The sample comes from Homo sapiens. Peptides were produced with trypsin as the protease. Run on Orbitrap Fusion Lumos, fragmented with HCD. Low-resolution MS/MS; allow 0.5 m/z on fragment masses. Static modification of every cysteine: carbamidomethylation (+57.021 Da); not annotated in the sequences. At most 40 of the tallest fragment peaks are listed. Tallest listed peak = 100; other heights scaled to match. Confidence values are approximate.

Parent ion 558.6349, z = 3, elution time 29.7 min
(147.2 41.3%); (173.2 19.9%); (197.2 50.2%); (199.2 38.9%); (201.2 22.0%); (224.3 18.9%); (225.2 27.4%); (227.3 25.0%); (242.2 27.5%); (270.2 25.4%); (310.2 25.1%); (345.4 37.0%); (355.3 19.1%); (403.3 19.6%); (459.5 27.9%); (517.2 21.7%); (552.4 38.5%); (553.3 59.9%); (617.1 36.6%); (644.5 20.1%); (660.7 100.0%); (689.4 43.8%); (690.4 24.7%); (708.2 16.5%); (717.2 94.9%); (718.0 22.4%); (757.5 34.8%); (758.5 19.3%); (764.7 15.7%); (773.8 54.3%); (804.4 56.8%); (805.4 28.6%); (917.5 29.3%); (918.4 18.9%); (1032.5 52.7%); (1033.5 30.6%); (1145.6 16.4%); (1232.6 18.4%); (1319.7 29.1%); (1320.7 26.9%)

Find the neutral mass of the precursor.
First m/z − 1.00728, then × 3: 1672.883 Da.

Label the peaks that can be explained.
147.2 (y(1)); 224.3 (b(2)-H2O); 225.2 (b(2)-NH3); 242.2 (b(2)); 310.2 (y(2)); 345.4 (y(5)++); 355.3 (b(3)); 459.5 (y(7)++); 517.2 (y(8)++); 552.4 (y(4)); 617.1 (y(10)++); 660.7 (y(11)++); 689.4 (y(5)); 690.4 (y(5) isotope); 717.2 (y(12)++); 757.5 (b(7)); 758.5 (b(7) isotope); 764.7 (b(13)++ or y(13)-H2O++); 773.8 (y(13)++); 804.4 (y(6)); 805.4 (y(6) isotope); 917.5 (y(7)); 918.4 (y(7) isotope); 1032.5 (y(8)); 1033.5 (y(8) isotope); 1145.6 (y(9)); 1232.6 (y(10)); 1319.7 (y(11)); 1320.7 (y(11) isotope)

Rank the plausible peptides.
KLLSSLDIDHNQYK (prob. 0.99)

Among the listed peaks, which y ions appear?
y1, y2, y4, y5, y6, y7, y8, y9, y10, y11, y12 and y13.

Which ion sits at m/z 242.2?
m/z 242.2 is b(2): the first 2 residues (KL), charge 1+.